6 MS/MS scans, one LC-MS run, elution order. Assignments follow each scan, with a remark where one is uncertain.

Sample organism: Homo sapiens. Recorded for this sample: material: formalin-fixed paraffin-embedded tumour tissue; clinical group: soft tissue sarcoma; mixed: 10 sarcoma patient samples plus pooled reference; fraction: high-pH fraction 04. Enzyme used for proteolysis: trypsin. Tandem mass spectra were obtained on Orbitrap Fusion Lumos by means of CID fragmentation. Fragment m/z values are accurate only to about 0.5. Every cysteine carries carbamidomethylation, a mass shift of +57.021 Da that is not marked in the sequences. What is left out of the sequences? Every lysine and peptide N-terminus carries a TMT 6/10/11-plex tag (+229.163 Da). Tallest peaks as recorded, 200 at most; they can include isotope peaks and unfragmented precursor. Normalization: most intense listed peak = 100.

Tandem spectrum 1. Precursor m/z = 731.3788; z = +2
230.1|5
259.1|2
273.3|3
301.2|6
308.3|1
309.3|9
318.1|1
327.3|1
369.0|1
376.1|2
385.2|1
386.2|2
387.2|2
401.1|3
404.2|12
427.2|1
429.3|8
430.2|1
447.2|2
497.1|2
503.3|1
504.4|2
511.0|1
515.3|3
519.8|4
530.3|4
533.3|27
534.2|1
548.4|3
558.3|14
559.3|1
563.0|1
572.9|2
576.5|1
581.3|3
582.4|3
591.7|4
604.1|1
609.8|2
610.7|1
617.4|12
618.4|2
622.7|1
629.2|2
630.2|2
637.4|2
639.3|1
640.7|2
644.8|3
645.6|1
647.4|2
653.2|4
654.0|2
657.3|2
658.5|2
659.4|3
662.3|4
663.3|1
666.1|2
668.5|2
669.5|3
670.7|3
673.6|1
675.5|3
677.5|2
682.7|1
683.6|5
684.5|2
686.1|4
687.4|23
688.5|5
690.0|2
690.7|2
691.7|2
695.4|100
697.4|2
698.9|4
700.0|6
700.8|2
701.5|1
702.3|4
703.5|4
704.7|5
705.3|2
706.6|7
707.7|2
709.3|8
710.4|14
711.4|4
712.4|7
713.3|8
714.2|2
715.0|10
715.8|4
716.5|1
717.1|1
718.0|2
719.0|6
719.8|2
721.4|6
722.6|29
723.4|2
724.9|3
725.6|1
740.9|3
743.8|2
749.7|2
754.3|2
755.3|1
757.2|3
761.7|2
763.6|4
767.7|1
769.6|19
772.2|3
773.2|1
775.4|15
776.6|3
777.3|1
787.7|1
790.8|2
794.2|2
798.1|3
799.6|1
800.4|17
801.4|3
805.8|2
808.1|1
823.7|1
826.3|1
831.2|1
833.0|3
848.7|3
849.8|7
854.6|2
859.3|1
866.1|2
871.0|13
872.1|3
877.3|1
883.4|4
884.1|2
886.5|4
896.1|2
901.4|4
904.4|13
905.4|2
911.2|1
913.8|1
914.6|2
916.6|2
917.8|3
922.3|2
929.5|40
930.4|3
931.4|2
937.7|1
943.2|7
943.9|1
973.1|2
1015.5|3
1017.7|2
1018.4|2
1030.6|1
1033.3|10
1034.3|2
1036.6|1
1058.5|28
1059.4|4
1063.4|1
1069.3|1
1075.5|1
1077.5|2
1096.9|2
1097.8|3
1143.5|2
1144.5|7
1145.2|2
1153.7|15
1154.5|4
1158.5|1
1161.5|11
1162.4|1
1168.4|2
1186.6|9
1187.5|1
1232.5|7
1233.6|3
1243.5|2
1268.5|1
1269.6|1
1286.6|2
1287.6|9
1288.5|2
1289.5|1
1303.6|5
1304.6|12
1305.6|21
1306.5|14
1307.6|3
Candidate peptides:
1. AQQ(+0.98)ELEEQTR 99%
Formula: C57[13C]4H101N16[15N]O24
Error: +8.2 ppm
Intensity explained: 35%
Order not fixed by the main ion series: none
Marked peaks:
* 273.3 = a1
* 301.2 = b1
* 404.2 = y3
* 429.3 = b2
* 430.2 = b2+i
* 530.3 = a3
* 533.3 = y4
* 534.2 = y4+i
* 558.3 = b3
* 559.3 = b3+i
* 659.4 = a4
* 662.3 = y5
* 663.3 = y5+i
* 687.4 = b4
* 688.5 = b4+i
* 722.6 = prec-18(2+)
* 775.4 = y6
* 800.4 = b5
* 801.4 = b5+i
* 886.5 = y7-18
* 904.4 = y7
* 905.4 = y7+i
* 929.5 = b6
* 930.4 = b6+i
* 1015.5 = y8-18
* 1033.3 = y8
* 1034.3 = y8+i
* 1058.5 = b7
* 1059.4 = b7+i
* 1144.5 = y9-17
* 1161.5 = y9
* 1162.4 = y9+i
* 1186.6 = b8
* 1187.5 = b8+i
* 1287.6 = b9
* 1288.5 = b9+i

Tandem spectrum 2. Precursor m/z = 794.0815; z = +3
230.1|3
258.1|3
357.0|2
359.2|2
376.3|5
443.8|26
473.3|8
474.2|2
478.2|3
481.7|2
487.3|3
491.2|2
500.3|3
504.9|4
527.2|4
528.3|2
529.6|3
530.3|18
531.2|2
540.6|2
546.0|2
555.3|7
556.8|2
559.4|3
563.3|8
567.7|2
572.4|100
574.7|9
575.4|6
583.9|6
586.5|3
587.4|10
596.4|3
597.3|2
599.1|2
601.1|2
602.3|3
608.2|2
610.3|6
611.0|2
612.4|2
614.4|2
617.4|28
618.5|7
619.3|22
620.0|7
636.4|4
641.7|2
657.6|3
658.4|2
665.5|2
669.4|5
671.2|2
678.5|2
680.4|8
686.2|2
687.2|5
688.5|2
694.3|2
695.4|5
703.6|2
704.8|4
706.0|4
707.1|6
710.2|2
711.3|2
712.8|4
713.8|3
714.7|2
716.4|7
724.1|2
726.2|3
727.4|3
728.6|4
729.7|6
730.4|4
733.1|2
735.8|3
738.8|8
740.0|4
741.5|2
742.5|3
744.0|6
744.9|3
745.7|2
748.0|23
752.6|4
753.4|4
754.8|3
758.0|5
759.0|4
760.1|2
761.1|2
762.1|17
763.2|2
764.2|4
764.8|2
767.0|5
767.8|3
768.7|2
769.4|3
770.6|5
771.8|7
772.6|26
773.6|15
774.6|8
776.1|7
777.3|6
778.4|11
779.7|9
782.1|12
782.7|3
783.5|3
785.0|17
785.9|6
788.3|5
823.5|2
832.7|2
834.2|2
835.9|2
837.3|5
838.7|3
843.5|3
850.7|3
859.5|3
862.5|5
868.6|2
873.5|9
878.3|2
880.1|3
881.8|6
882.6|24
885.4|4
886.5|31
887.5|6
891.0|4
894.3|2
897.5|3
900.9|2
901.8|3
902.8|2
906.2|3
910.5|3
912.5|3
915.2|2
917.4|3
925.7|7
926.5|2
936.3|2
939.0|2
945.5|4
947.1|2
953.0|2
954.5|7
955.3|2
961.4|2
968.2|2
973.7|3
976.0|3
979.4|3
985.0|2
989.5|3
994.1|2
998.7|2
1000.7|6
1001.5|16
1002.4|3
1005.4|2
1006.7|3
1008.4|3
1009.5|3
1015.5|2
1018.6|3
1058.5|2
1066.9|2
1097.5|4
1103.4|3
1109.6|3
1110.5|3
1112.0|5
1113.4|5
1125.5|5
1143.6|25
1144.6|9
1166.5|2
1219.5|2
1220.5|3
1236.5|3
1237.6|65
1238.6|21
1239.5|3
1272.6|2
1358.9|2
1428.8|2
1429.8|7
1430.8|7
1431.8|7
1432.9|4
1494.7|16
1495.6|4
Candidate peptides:
1. DGPP(+15.99)GPAGNTGAP(+15.99)GSP(+15.99)GVSGPK 65%
2. DGP(+15.99)PGPAGNTGAP(+15.99)GSP(+15.99)GVSGPK 5%
Marked peaks for the leading candidate:
* 376.3 = y1
* 443.8 = y7(2+)
* 473.3 = y2
* 474.2 = y2+i
* 530.3 = y3
* 531.2 = y3+i
* 572.4 = y10(2+)
* 574.7 = b11-18(2+)
* 617.4 = y4
* 618.5 = y4+i
* 619.3 = b12(2+)
* 669.4 = b5
* 716.4 = y5
* 748.0 = b15(2+)
* 772.6 = y15(2+)
* 837.3 = b7
* 873.5 = b18-18(2+)
* 882.6 = b18(2+)
* 886.5 = y7
* 887.5 = y7+i
* 1109.6 = b10
* 1143.6 = y10
* 1144.6 = y10+i
* 1166.5 = b11
* 1237.6 = b12
* 1238.6 = b12+i
* 1494.7 = b15
* 1495.6 = b15+i

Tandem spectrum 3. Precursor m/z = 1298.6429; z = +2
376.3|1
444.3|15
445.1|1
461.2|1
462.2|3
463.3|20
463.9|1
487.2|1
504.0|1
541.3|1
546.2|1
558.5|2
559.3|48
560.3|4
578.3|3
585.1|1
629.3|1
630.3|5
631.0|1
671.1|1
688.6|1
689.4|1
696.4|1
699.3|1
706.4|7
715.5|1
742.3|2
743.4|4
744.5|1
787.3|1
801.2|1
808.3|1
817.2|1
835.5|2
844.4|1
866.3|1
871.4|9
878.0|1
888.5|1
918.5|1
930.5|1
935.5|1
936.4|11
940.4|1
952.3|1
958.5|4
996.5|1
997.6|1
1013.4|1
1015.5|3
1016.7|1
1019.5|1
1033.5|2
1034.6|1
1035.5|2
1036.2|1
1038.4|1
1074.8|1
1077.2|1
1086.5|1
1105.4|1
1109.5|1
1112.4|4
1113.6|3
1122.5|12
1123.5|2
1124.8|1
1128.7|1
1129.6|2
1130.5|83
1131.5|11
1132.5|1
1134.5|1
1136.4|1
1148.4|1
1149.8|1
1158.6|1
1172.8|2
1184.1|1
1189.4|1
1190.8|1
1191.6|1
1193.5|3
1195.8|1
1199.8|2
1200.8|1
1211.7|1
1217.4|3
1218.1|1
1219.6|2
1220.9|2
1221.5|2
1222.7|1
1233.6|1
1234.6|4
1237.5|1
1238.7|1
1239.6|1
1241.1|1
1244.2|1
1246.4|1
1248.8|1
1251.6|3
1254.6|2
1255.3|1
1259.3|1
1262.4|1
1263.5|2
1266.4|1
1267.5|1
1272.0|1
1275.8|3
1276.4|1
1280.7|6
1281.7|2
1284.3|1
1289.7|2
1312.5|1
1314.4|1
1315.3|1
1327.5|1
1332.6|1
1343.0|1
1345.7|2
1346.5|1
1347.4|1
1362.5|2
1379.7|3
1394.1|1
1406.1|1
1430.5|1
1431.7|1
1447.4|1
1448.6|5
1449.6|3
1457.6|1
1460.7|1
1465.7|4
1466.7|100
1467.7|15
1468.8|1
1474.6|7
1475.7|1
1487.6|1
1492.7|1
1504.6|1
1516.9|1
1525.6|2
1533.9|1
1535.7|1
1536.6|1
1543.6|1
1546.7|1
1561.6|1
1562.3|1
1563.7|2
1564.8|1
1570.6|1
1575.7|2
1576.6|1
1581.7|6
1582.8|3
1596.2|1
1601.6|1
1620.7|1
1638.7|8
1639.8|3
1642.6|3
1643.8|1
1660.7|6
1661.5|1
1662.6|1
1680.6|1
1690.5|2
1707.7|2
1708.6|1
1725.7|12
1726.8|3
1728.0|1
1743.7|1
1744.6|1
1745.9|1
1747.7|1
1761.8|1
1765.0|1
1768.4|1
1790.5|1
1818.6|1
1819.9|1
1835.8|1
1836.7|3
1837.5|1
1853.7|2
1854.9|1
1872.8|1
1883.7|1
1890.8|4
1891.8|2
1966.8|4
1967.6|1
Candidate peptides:
1. VDN(+0.98)ALQSGN(+0.98)SQESVTEQDSK 95%
Formula: C100[13C]8H176N26[15N]2O45
Error: +6.1 ppm
Intensity explained: 73%
Order not fixed by the main ion series: V1-D2, S13-V14, T15-E16, S19-K20
Marked peaks:
* 444.3 = b2
* 445.1 = b2+i
* 463.3 = y2
* 559.3 = b3
* 578.3 = y3
* 630.3 = b4
* 706.4 = y4
* 743.4 = b5
* 744.5 = b5+i
* 871.4 = b6
* 936.4 = y6
* 958.5 = b7
* 1015.5 = b8
* 1112.4 = b9-18
* 1122.5 = y8
* 1123.5 = y8+i
* 1130.5 = b9
* 1131.5 = b9+i
* 1217.4 = b10
* 1234.6 = y9-17
* 1251.6 = y9
* 1379.7 = y10
* 1448.6 = y11-18
* 1466.7 = y11
* 1467.7 = y11+i
* 1474.6 = b12
* 1475.7 = b12+i
* 1581.7 = y12
* 1582.8 = y12+i
* 1638.7 = y13
* 1639.8 = y13+i
* 1642.6 = b14-18
* 1660.7 = b14
* 1725.7 = y14
* 1726.8 = y14+i
* 1836.7 = y15-17
* 1853.7 = y15
* 1854.9 = y15+i
* 1890.8 = b16
* 1891.8 = b16+i
* 1966.8 = y16
* 1967.6 = y16+i

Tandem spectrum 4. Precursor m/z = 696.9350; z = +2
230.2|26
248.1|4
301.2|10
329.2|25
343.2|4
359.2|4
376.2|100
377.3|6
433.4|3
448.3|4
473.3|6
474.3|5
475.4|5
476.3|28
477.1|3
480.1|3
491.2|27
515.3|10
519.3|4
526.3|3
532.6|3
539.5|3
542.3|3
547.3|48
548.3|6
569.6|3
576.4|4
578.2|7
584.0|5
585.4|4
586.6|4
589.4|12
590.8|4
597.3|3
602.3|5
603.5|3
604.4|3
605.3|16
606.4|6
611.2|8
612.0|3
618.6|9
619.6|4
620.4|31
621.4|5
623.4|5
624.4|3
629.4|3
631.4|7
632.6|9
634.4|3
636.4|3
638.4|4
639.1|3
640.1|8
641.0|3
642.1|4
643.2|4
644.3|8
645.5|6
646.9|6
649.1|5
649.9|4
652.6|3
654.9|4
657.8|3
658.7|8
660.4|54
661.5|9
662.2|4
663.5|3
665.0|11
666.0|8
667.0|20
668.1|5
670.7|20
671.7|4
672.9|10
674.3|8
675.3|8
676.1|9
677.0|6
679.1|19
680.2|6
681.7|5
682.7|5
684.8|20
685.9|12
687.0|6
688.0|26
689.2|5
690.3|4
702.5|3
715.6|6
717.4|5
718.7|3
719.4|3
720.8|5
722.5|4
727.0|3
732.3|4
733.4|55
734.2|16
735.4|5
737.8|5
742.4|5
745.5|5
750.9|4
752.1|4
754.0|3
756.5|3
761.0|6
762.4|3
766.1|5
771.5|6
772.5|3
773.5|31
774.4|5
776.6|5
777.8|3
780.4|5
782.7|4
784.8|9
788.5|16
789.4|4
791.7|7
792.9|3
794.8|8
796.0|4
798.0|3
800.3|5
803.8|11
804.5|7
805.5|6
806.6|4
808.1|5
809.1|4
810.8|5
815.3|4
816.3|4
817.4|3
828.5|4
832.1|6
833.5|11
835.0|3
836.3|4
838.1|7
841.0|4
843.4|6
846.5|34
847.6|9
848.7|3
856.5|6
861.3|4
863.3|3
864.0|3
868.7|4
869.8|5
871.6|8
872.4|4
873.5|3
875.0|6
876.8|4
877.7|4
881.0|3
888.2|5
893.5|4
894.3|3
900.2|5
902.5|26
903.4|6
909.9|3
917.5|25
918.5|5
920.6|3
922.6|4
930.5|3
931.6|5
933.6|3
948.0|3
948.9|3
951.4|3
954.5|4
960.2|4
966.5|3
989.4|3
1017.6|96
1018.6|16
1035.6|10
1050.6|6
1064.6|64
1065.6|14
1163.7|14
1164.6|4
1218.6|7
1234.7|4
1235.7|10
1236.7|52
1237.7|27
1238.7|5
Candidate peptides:
1. VFAILEN(+0.98)K 99%
Formula: C60[13C]8H111N11[15N]2O17
Error: +8.9 ppm
Intensity explained: 44%
Order not fixed by the main ion series: none
Marked peaks:
* 301.2 = a1
* 329.2 = b1
* 376.2 = y1
* 377.3 = y1+i
* 448.3 = a2
* 476.3 = b2
* 477.1 = b2+i
* 491.2 = y2
* 547.3 = b3
* 548.3 = b3+i
* 620.4 = y3
* 621.4 = y3+i
* 660.4 = b4
* 661.5 = b4+i
* 688.0 = prec-18(2+)
* 733.4 = y4
* 734.2 = y4+i
* 773.5 = b5
* 774.4 = b5+i
* 828.5 = y5-18
* 846.5 = y5
* 847.6 = y5+i
* 902.5 = b6
* 903.4 = b6+i
* 917.5 = y6
* 918.5 = y6+i
* 1017.6 = b7
* 1018.6 = b7+i
* 1064.6 = y7
* 1065.6 = y7+i

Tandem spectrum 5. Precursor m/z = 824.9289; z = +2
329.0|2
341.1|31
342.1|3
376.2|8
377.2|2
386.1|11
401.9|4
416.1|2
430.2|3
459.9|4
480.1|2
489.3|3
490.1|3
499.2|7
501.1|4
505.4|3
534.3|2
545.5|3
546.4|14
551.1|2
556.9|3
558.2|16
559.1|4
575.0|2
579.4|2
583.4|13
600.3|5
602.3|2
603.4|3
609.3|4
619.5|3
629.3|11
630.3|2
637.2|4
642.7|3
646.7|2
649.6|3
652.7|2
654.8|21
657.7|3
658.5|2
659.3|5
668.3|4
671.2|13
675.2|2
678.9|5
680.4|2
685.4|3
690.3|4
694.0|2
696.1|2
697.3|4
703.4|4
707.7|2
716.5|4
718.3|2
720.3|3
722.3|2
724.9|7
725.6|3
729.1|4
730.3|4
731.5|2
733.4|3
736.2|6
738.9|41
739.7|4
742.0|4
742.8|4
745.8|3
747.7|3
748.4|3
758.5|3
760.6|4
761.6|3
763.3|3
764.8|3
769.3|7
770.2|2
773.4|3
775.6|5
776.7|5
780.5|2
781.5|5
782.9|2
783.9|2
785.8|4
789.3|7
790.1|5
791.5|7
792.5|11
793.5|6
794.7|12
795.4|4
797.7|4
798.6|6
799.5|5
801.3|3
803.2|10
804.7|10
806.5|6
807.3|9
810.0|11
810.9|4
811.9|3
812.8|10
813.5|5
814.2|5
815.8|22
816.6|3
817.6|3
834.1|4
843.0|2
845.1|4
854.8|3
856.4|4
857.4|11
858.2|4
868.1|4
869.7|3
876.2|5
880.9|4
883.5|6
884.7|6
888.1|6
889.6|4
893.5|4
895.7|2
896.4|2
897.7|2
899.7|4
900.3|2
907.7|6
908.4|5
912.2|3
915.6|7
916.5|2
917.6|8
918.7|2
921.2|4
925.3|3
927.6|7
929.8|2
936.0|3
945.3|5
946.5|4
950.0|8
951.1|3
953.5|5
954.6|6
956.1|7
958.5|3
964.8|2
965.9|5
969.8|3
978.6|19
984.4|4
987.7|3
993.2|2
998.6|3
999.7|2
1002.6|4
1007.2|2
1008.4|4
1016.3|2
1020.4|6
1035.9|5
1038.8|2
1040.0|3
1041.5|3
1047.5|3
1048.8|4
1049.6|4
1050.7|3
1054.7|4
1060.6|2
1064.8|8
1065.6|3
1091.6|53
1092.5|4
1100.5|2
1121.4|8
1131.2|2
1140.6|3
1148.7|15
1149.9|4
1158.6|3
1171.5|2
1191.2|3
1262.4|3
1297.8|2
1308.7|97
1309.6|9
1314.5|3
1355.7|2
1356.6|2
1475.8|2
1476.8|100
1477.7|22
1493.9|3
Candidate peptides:
1. SIAQYWLGCPAPG 99%
Formula: C73[13C]4H114N17[15N]O20S
Error: +9.1 ppm
Intensity explained: 38%
Termini: one end was not made by the enzyme
Order not fixed by the main ion series: S1-I2, A3-Q4, P10-A11, P12-G13
Marked peaks:
* 341.1 = y4
* 430.2 = b2
* 558.2 = y6
* 559.1 = y6+i
* 629.3 = b4
* 630.3 = b4+i
* 671.2 = y7
* 792.5 = b5
* 793.5 = b5+i
* 815.8 = prec-18(2+)
* 857.4 = y8
* 858.2 = y8+i
* 978.6 = b6
* 1020.4 = y9
* 1091.6 = b7
* 1092.5 = b7+i
* 1148.7 = b8
* 1149.9 = b8+i
* 1308.7 = b9
* 1309.6 = b9+i
* 1476.8 = b11
* 1477.7 = b11+i

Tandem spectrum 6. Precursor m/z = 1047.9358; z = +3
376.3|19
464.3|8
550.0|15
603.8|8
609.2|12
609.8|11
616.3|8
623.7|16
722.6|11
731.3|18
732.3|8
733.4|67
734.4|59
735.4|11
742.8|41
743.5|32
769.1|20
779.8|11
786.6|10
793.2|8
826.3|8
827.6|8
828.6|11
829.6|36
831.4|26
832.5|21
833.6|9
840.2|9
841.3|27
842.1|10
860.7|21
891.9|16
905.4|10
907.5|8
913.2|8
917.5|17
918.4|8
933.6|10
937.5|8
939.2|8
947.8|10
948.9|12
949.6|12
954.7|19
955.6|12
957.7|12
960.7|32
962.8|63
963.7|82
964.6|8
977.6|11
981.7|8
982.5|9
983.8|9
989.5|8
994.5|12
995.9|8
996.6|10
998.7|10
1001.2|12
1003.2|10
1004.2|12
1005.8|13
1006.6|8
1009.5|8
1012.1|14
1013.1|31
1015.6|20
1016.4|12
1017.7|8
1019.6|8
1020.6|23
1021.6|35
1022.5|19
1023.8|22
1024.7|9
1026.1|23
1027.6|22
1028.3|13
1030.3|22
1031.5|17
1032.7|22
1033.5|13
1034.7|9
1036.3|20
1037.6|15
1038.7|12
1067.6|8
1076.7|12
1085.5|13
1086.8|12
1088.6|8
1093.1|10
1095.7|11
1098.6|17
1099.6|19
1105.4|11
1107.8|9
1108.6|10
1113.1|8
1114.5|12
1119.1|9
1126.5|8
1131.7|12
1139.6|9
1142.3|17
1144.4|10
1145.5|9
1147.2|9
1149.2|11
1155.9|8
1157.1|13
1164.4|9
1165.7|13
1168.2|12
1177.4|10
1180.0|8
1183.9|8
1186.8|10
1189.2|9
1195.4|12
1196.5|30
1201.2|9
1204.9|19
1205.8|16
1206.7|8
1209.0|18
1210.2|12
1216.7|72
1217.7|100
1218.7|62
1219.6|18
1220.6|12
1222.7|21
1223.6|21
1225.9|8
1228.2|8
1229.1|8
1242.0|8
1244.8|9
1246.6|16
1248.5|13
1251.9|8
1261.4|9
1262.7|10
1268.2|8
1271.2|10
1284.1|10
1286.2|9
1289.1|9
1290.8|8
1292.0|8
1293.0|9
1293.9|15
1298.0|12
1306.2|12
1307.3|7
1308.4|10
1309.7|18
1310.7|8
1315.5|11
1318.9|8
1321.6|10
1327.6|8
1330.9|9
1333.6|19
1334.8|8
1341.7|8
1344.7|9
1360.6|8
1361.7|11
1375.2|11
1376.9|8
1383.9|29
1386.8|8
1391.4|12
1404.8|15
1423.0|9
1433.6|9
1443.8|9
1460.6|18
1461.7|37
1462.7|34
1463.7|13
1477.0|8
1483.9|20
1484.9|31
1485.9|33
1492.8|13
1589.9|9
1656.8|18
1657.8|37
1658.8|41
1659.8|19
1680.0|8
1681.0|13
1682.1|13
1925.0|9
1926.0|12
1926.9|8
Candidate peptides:
1. EWATN(+0.98)PGLFSQPVPAVPVSSIPLFK selected as M+1 90%
Formula: C144[13C]8H232N30[15N]2O39
Intensity explained: 21%
Order not fixed by the main ion series: E1-A3, T4-L8, A15-V16, P17-V18, S20-I21, P22-L23
Marked peaks:
* 376.3 = y1
* 616.3 = b3
* 733.4 = y4
* 742.8 = y12(2+)
* 779.8 = b12(2+)
* 829.6 = b13(2+)
* 933.6 = y6
* 962.8 = b16(2+)
* 1020.6 = y7
* 1021.6 = y17(2+)
* 1216.7 = y9
* 1246.6 = b9
* 1309.7 = b23(2+)
* 1333.6 = b10
* 1334.8 = b10+i
* 1386.8 = y11
* 1461.7 = b11
* 1462.7 = b11+i
* 1483.9 = y12
* 1657.8 = b13
* 1658.8 = b13+i
* 1680.0 = y14
* 1925.0 = b16
* 1926.0 = b16+i